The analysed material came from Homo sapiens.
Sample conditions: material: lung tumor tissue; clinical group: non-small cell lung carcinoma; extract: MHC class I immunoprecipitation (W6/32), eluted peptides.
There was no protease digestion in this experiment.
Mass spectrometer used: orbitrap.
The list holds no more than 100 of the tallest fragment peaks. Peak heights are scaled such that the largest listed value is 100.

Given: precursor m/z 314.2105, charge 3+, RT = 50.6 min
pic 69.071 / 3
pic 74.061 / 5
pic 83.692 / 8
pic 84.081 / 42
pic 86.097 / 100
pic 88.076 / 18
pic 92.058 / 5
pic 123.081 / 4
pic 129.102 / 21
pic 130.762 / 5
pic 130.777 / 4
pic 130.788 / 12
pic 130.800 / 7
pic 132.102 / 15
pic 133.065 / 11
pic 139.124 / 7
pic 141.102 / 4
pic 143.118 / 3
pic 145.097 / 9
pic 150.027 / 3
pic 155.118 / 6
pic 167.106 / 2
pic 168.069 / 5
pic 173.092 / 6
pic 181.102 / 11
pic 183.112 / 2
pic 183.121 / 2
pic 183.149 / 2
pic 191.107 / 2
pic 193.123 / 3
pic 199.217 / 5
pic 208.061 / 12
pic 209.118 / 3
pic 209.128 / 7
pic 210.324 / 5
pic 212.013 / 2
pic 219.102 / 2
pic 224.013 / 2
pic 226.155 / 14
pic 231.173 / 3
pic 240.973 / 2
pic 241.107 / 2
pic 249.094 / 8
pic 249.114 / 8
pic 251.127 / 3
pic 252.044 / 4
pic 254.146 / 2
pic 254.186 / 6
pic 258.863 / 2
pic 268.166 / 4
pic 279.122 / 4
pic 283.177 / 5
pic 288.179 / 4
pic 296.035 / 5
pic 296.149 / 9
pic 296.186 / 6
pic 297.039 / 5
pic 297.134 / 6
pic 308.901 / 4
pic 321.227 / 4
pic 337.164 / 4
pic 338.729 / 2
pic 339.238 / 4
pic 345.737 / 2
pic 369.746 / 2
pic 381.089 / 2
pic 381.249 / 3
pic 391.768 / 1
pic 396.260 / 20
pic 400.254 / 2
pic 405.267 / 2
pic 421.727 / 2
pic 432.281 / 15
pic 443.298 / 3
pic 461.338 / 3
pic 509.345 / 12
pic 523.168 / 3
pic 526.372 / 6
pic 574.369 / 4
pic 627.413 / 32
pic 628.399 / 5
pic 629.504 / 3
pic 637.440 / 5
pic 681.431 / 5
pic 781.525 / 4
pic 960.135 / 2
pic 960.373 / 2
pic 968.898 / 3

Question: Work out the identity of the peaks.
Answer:
  132.102 y1 +L
  432.281 y4 +KTA
  226.155 b2 +KP
  339.238 b3 +L
  396.260 b4 +G
  509.345 b5 +I
  637.440 b6 +K
  369.746 b7^2+ +T
  405.267 b8^2+ +A
  209.128 b2-NH3
  321.227 b3-H2O
  268.166 internal PLG
  381.249 internal PLGI
  400.254 internal GIKT
  74.061 imm(T)
  84.081 imm(K-NH3)
  86.097 imm(L/I)

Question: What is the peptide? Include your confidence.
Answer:
#1 KPLGIKTAL	high

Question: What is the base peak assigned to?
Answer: Peak m/z 86.097 -> imm(L/I): the immonium ion of leucine or isoleucine.

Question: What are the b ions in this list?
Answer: b2, b3, b4, b5, b6, b7 and b8.

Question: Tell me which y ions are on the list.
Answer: y1 and y4.

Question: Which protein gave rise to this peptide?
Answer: E3 ubiquitin-protein ligase RNF213 (RNF213, Q63HN8), residues 4349 to 4357.